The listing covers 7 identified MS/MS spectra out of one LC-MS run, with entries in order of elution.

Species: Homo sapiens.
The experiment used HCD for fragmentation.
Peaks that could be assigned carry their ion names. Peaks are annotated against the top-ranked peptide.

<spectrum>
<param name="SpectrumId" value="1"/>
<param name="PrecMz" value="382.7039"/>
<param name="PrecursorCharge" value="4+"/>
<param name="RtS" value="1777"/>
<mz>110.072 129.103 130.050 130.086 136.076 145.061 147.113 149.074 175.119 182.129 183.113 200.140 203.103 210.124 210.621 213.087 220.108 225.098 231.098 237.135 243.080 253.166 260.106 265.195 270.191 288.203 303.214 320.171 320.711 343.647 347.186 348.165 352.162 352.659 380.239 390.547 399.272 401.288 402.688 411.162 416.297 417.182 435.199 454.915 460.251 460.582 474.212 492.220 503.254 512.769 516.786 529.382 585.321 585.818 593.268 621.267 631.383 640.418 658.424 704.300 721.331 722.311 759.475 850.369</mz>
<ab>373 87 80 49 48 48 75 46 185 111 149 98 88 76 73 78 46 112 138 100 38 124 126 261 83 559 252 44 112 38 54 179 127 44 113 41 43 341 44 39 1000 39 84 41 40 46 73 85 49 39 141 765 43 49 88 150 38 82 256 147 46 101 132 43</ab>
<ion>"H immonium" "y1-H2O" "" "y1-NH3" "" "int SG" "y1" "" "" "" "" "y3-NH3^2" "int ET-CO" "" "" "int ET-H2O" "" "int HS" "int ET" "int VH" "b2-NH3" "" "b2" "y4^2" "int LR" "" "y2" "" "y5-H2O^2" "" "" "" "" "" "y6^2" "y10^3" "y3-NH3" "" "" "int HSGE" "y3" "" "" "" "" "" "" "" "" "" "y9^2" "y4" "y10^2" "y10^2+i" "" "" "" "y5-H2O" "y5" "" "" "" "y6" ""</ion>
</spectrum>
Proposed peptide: MQVHSGETEILRK
Probability: 99%
Next best: none
PTMs: none; Matched intensity: 58%; Stretches of unproven order: M1-Q2, S5-E7

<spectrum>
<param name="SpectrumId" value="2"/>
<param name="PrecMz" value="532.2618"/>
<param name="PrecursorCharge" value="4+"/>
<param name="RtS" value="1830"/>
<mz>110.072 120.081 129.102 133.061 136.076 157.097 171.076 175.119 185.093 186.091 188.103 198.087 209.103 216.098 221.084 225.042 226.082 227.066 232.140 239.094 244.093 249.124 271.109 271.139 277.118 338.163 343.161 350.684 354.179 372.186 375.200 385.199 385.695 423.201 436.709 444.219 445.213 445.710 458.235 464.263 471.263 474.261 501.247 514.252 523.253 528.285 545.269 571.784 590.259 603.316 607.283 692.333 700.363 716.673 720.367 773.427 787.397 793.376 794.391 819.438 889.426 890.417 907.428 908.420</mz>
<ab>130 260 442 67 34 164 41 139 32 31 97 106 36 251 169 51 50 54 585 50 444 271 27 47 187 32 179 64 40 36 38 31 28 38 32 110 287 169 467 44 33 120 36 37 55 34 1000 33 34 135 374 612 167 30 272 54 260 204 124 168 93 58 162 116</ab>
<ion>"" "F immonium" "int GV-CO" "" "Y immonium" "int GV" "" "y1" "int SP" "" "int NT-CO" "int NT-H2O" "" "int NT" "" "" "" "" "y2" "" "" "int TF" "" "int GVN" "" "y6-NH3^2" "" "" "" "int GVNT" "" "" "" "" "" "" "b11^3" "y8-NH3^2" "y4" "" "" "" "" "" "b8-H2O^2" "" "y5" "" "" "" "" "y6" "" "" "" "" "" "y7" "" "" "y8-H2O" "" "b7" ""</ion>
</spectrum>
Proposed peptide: (ac)-LTRSEYDRGVNTFSPEGR
Probability: 90%
Next best: none
PTMs: acetylation on the N-terminus; Matched intensity: 58%; Stretches of unproven order: L1-D7, R8-N11, P15-E16

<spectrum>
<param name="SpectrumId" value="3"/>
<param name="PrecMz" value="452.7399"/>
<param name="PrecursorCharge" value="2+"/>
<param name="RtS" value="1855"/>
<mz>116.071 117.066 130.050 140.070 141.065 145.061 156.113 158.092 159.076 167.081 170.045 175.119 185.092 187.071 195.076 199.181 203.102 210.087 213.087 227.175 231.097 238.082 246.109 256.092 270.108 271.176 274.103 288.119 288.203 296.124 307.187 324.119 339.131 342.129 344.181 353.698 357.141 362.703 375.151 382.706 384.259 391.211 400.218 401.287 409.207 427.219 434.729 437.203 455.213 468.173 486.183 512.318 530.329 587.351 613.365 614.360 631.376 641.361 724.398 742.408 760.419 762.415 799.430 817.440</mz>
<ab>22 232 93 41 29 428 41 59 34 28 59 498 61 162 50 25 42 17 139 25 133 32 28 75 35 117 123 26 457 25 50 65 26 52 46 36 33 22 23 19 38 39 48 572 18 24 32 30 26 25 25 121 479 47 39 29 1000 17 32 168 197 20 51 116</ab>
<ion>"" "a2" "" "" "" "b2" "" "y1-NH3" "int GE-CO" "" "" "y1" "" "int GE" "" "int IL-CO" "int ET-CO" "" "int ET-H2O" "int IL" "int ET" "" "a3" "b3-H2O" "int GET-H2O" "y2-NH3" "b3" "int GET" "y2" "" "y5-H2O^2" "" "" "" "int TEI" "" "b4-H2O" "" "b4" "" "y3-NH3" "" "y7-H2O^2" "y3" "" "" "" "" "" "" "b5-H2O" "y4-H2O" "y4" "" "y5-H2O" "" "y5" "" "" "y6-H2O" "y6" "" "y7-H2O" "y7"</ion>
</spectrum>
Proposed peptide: SGETEILR
Probability: 99%
Next best: none
PTMs: none; Matched intensity: 84%; Stretches of unproven order: none

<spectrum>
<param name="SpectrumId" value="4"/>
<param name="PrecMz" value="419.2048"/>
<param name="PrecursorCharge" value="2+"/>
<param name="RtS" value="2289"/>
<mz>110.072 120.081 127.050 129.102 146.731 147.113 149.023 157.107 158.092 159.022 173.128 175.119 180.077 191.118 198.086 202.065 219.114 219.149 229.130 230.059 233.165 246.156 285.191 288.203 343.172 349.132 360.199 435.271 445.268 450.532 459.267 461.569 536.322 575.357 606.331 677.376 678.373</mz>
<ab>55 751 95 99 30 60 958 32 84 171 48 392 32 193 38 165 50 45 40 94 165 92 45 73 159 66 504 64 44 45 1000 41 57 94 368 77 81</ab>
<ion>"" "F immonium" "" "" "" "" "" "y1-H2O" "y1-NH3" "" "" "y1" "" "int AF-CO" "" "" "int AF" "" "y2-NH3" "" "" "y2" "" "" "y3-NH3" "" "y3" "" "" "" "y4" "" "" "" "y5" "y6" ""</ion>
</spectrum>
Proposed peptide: C(cam)AFVNAR
Probability: 99%
Next best: none
PTMs: carbamidomethylation on C1; Matched intensity: 58%; Stretches of unproven order: none

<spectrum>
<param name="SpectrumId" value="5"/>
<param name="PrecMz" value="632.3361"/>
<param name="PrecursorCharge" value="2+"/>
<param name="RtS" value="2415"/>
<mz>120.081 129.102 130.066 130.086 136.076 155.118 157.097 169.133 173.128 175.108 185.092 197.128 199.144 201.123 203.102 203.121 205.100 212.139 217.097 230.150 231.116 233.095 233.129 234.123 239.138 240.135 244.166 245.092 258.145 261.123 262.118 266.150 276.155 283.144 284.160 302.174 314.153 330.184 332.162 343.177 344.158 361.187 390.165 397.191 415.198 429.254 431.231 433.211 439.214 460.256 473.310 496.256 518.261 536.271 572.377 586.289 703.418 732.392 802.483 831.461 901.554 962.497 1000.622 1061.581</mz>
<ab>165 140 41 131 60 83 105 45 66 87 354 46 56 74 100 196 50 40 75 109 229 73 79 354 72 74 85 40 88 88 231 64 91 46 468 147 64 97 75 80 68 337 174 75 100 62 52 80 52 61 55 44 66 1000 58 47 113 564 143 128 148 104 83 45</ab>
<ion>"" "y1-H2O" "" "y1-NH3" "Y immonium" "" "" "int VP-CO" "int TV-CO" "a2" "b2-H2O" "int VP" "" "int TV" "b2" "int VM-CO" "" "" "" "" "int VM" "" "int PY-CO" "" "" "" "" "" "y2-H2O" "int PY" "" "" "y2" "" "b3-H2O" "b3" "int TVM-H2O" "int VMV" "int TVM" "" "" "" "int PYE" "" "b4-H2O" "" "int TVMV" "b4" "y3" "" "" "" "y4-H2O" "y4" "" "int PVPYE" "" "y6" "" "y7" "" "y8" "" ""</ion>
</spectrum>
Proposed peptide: TTVMVPVPYEK
Probability: 99%
Next best: none
PTMs: none; Matched intensity: 62%; Stretches of unproven order: P6-V7, E10-K11

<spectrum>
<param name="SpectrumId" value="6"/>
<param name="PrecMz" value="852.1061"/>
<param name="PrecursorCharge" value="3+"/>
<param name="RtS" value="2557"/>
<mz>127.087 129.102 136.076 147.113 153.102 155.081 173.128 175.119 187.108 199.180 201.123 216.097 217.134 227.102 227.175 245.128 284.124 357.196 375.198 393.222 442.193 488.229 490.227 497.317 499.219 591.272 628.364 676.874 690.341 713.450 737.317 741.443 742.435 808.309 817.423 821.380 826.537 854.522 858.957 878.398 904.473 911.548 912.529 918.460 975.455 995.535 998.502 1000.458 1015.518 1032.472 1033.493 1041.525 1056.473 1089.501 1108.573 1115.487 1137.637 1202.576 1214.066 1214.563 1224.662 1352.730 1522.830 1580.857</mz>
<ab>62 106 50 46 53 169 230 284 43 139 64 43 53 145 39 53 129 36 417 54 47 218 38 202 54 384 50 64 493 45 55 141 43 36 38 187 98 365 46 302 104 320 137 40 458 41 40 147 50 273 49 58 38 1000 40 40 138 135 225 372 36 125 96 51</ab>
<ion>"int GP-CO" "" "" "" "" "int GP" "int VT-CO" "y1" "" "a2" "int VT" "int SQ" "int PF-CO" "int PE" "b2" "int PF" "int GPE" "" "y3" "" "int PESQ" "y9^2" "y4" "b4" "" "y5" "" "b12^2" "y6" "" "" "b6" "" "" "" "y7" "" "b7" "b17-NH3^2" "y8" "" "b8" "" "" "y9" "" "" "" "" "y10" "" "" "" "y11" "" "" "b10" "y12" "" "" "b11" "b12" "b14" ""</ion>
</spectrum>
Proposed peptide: IINRPFLGPESQLGGPGMVTDAER
Probability: 99%
Next best: none
PTMs: none; Matched intensity: 75%; Stretches of unproven order: N3-R4, P5-F6, P9-E10, A22-E23

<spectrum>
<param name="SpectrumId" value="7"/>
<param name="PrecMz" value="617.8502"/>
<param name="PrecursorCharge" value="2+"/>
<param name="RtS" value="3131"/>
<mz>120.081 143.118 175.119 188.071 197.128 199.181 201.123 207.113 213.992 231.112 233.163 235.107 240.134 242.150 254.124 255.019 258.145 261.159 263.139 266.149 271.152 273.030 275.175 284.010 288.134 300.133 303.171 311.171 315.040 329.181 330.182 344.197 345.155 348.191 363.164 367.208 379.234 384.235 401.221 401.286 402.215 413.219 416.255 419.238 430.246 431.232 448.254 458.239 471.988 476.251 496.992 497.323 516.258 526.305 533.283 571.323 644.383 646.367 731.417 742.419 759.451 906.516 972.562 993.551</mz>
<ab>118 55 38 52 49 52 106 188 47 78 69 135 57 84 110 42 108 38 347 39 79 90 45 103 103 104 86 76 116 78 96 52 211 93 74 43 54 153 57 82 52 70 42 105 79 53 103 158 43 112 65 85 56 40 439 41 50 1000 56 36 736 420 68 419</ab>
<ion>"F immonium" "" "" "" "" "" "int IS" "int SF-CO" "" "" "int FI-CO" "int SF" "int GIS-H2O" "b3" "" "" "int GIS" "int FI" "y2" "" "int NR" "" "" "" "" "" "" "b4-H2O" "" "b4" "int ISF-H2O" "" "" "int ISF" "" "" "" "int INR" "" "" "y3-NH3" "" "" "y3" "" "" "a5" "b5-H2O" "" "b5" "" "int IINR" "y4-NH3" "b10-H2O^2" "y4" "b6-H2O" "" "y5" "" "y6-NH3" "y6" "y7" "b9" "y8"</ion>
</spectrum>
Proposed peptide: AGISFIINRPF
Probability: 99%
Next best: none
PTMs: none; Matched intensity: 72%; Stretches of unproven order: A1-I3, P10-F11